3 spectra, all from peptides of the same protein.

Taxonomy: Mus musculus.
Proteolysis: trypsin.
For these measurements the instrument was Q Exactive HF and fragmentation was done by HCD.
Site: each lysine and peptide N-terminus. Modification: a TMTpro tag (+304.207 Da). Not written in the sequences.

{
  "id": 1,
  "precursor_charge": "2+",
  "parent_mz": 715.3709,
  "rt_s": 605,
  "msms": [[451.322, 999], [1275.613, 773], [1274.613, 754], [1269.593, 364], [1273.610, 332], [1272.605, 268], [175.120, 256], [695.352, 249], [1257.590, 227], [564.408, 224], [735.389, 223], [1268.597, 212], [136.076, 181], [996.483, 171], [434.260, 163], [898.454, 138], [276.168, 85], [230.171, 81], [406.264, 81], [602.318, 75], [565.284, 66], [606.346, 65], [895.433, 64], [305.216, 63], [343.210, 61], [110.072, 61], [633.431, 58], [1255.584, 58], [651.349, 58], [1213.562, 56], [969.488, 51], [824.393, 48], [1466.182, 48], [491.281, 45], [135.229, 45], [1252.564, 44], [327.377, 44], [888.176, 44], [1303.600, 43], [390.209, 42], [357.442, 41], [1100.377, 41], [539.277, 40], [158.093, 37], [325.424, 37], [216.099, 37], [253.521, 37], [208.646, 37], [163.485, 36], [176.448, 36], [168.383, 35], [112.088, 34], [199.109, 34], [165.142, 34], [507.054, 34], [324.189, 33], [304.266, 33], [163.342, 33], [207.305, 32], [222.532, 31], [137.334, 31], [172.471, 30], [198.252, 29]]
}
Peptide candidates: {"ETAEYAANTR": 0.99}
Peak assignments: y1 175.120, y6 695.352, b4 735.389, imm(Y) 136.076, y9 996.483, b1 434.260, b5 898.454, y2 276.168, a1 406.264, b3 606.346, y8 895.433, intact tag 305.216, b6 969.488, y7 824.393, y3 390.209, y1-NH3 158.093, imm(R-NH3) 112.088

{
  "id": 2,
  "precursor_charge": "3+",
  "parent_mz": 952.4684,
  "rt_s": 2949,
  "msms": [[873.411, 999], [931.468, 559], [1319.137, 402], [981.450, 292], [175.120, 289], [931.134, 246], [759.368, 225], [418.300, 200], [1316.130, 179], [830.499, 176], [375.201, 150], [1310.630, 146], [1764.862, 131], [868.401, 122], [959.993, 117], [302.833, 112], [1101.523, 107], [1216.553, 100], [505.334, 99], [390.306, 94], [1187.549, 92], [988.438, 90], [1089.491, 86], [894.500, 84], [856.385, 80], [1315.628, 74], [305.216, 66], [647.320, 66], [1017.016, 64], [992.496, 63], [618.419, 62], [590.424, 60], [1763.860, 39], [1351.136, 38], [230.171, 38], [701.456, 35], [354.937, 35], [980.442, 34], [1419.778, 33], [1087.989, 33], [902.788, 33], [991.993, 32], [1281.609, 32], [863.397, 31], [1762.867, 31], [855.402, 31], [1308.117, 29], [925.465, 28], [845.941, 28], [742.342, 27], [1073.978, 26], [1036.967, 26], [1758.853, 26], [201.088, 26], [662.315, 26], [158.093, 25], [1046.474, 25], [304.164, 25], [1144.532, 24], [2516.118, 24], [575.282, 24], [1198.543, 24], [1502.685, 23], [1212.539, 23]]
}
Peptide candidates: {"LSLM[+15.9949]EPESEFRDIDNPSAEAER": 0.99}
Peak assignments: y8 873.411, parent-CH4SO+++ isotope 931.468, y17++ 981.450, y1 175.120, parent-CH4SO+++ 931.134, y7 759.368, b1 418.300, b5-CH4SO 830.499, y3 375.201, y15++ 868.401, y10 1101.523, y11 1216.553, b2 505.334, a1 390.306, y9 988.438, b5 894.500, y8-NH3 856.385, intact tag 305.216, b14++ isotope 992.496, b3 618.419, a3 590.424, b4-CH4SO 701.456, b14++ 991.993, y8-H2O 855.402, y7-NH3 742.342, y18-H2O++ 1036.967, int AE 201.088, y6 662.315, y1-NH3 158.093, y2 304.164, y5 575.282, y11-H2O 1198.543, y13-NH3 1502.685

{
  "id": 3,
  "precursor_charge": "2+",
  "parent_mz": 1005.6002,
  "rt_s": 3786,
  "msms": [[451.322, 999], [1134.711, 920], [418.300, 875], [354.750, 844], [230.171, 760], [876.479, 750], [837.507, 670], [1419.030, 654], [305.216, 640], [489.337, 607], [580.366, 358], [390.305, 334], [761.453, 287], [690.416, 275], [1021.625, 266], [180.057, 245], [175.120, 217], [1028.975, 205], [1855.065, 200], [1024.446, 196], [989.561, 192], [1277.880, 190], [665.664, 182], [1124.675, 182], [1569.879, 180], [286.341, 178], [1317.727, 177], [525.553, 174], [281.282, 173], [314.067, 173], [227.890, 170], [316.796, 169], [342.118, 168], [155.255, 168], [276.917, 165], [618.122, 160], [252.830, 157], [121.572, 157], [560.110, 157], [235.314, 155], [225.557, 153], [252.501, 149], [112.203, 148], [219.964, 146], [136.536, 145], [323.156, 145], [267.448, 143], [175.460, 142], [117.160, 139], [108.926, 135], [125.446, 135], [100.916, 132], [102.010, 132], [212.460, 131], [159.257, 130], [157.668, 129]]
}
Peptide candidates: {"LASGGADLALGSIEK": 0.99}
Peak assignments: y1 451.322, y8 1134.711, b1 418.300, b7 876.479, y5 837.507, intact tag 305.216, b2 489.337, y2 580.366, a1 390.305, b6 761.453, b5 690.416, y7 1021.625, b8 989.561, b12 1317.727

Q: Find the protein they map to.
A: Perilipin-1 (Plin1, Q8CGN5).

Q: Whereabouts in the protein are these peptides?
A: ETAEYAANTR (159-168), LASGGADLALGSIEK (172-186), LSLMEPESEFRDIDNPSAEAER (409-430).

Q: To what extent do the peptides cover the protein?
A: A total of 47 of 517 residues (9%).